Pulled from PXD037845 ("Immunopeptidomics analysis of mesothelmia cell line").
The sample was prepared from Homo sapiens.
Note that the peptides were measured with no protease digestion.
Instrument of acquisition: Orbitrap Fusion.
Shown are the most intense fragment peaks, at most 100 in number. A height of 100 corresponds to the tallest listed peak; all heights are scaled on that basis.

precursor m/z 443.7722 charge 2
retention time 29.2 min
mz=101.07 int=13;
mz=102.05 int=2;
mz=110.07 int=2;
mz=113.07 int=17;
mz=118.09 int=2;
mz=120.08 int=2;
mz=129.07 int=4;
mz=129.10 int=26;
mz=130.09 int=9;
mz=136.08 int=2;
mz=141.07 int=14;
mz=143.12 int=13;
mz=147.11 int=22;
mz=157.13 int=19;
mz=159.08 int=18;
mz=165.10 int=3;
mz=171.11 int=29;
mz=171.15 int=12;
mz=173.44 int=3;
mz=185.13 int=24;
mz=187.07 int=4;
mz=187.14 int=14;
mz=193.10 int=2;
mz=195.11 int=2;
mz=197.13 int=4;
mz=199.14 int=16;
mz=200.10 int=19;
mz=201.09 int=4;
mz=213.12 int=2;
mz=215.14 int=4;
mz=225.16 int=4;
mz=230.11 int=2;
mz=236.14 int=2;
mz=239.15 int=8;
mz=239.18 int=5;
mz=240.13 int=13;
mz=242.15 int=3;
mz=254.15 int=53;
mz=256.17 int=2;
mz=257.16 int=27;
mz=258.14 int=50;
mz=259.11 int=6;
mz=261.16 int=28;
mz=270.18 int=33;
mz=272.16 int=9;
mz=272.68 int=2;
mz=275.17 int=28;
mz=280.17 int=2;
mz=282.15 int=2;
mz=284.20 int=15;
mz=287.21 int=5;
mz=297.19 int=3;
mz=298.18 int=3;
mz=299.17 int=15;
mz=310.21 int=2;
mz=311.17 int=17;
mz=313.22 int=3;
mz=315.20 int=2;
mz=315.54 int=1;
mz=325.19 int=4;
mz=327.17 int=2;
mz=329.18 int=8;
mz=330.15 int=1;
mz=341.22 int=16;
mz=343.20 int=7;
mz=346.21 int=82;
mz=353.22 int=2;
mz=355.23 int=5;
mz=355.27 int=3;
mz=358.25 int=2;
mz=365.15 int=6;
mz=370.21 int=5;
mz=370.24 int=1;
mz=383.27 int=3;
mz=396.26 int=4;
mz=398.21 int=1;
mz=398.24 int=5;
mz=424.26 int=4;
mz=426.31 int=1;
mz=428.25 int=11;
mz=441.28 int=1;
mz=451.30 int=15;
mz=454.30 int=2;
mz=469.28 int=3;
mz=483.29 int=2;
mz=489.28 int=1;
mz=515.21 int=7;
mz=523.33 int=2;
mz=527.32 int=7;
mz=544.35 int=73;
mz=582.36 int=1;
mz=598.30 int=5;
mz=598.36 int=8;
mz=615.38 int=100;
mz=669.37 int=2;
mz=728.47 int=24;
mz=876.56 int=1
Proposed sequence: GTLAVVAQK
P(correct): 99%
Not ruled out: nothing close
PTMs: none; Chemical formula: C39H71N11O12; Theoretical neutral mass: 885.5284 Da; Share of listed intensity explained: 78%; Taxon: Homo sapiens
Annotated peaks: y6 at 615.38, y3 at 346.21, y5 at 544.35, b3-H2O at 254.15, y2-NH3 at 258.14, internal-AVV at 270.18, internal-AV at 171.11, y2 at 275.17, y2-H2O at 257.16, y1-H2O at 129.10, internal-LA at 185.13, y7 at 728.47, y1 at 147.11, internal-LA-CO at 157.13, internal-AQ at 200.10, b2 at 159.08, internal-VV at 199.14, internal-AVVA at 341.22, internal-LAV at 284.20, internal-VAQ at 299.17, b2-H2O at 141.07, internal-TL-CO at 187.14, internal-AV-CO at 143.12, Q immonium at 101.07, internal-VV-CO at 171.15, y4-NH3 at 428.25, b3 at 272.16, y1-NH3 at 130.09, y3-NH3 at 329.18, y6-NH3 at 598.36, y5-NH3 at 527.32, b4 at 343.20, internal-VVAQ at 398.24, internal-TL at 215.14, b5-H2O at 424.26, b4-H2O at 325.19, internal-TL-H2O at 197.13, internal-LAVV at 383.27, y5²⁺ at 272.68, b6-H2O at 523.33, a4 at 315.20